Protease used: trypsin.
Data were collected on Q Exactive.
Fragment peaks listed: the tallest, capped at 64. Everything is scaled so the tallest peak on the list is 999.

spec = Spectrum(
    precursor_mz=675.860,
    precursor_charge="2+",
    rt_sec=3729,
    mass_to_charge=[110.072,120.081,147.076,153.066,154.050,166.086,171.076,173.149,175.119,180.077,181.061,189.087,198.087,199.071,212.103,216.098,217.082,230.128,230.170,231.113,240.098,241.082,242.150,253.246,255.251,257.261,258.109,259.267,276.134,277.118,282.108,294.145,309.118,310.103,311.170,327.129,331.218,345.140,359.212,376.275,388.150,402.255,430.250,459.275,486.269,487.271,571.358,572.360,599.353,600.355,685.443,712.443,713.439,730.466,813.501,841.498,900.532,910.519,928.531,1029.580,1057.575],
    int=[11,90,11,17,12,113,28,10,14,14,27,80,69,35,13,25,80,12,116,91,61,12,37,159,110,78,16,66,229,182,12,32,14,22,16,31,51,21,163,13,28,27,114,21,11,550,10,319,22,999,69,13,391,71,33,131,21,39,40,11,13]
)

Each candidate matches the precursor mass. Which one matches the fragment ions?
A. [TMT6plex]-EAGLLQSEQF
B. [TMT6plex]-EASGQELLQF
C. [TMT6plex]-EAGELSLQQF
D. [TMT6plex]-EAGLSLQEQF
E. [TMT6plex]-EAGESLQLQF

A

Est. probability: 99%
Annotation: 120.081 (immonium F) | 166.086 (y1+) | 189.087 (SE-CO internal) | 198.087 (QS-H2O internal) | 199.071 (SE-H2O internal) | 216.098 (QS internal) | 217.082 (SE internal) | 230.170 (tag ion) | 240.098 (EQ-H2O internal) | 242.150 (LQ internal) | 258.109 (EQ internal) | 276.134 (y2-H2O+) | 277.118 (y2-NH3+) | 294.145 (y2+) | 327.129 (QSE-H2O internal) | 331.218 (a1+) | 345.140 (QSE internal) | 359.212 (b1+) | 402.255 (a2+) | 430.250 (b2+) | 459.275 (a3+) | 487.271 (b3+) | 572.360 (a4+) | 600.355 (b4+) | 685.443 (a5+) | 713.439 (b5+) | 813.501 (a6+) | 841.498 (b6+) | 900.532 (a7+) | 910.519 (b7-H2O+) | 928.531 (b7+) | 1029.580 (a8+) | 1057.575 (b8+)